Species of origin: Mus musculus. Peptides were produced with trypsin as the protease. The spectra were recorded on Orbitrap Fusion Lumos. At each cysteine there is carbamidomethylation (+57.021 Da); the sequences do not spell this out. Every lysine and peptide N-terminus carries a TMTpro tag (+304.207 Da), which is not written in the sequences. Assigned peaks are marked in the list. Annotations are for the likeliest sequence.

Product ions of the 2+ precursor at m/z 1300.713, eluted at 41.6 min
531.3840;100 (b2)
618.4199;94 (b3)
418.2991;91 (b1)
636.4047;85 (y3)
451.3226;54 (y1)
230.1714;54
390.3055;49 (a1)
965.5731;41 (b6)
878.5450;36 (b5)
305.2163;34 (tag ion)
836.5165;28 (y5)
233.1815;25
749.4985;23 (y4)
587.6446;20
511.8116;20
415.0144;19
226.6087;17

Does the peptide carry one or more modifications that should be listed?
No, none to report.

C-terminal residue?
Lysine (K).

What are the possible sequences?
LLSPYSPQTQETDSIGQK [secure]